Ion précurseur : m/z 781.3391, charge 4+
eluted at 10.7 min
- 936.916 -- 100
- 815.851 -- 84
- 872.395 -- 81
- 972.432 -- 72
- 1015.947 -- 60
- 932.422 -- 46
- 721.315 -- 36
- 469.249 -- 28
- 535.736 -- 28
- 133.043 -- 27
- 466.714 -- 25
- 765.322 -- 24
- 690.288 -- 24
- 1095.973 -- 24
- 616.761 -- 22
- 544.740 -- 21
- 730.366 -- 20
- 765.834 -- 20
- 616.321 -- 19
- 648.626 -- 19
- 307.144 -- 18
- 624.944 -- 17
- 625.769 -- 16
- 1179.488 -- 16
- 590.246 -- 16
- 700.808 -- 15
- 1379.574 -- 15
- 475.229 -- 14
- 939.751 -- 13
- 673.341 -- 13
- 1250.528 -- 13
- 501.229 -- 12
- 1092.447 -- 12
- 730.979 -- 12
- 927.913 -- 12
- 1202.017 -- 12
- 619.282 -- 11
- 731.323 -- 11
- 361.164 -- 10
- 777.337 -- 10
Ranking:
1. RPSQFGGSDC(cam)SAELTEERPC(cam)HPSTEC(cam)K (very high, 99%)
Modified residues: carbamidomethylation on C10, carbamidomethylation on C20 and carbamidomethylation on C26
Formula: C125H196N40O48S3
Monoisotopic mass: 3121.3288 Da
Precursor error: -0.5 ppm
Matched intensity: 86%
Cleavages seen: 14 of 26
Fragment assignments: [(133.043, "imm C(cam)"), (307.144, "y2"), (361.164, "y6++"), (466.714, "b9++"), (469.249, "b4"), (590.246, "b11++"), (616.321, "b5"), (616.761, "b12-H2O++"), (624.944, "y15+++"), (625.769, "b12++"), (648.626, "y16+++"), (673.341, "b6"), (690.288, "b13++"), (700.808, "y11++"), (721.315, "y6"), (730.366, "b7"), (730.979, "y18+++"), (765.322, "y12++"), (815.851, "y13++"), (872.395, "y14++"), (927.913, "y15-H2O++"), (932.422, "b9"), (936.916, "y15++"), (972.432, "y16++"), (1015.947, "y17++"), (1092.447, "b10"), (1095.973, "y18++"), (1179.488, "b11"), (1250.528, "b12"), (1379.574, "b13")]

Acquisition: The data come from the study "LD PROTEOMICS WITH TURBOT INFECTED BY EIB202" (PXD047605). This one is from Scophthalmus maximus. Conditions of this sample: material: liver lipid droplets; time: 48 hours post-injection; treatment: PBS injection (control). Proteins were digested with trypsin. Fragmentation: HCD; instrument: Q Exactive HF.